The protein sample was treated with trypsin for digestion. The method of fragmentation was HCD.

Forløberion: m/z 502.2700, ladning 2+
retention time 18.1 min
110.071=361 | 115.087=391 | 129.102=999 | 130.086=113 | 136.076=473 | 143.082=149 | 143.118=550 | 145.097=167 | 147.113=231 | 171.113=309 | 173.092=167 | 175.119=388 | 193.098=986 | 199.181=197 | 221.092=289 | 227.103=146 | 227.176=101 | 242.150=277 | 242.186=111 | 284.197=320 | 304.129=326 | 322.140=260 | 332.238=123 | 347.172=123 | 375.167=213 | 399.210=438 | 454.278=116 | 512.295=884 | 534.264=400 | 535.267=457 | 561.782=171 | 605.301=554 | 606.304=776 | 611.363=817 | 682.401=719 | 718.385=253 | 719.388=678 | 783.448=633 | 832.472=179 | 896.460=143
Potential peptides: {"GYTAVISHR": "almost certain"}
Modifications: none; Share of listed intensity explained: 55%; Cleavages seen: 6 of 8; Termini: one end was not made by the enzyme; Residues whose order the peaks leave open: G1-Y2, S7-H8
Explained peaks:
110.071=361 [imm H] | 115.087=391 [?] | 129.102=999 [?] | 130.086=113 [?] | 136.076=473 [imm Y] | 143.082=149 [?] | 143.118=550 [int. AV-CO] | 145.097=167 [int. TA-CO] | 147.113=231 [?] | 171.113=309 [int. AV] | 173.092=167 [int. TA] | 175.119=388 [y1+] | 193.098=986 [a2+] | 199.181=197 [?] | 221.092=289 [b2+] | 227.103=146 [?] | 227.176=101 [?] | 242.150=277 [?] | 242.186=111 [?] | 284.197=320 [int. AVI] | 304.129=326 [b3-H2O+] | 322.140=260 [b3+] | 332.238=123 [?] | 347.172=123 [?] | 375.167=213 [b4-H2O+] | 399.210=438 [y3+] | 454.278=116 [?] | 512.295=884 [y4+] | 534.264=400 [?] | 535.267=457 [?] | 561.782=171 [?] | 605.301=554 [?] | 606.304=776 [?] | 611.363=817 [y5+] | 682.401=719 [y6+] | 718.385=253 [?] | 719.388=678 [?] | 783.448=633 [y7+] | 832.472=179 [?] | 896.460=143 [?]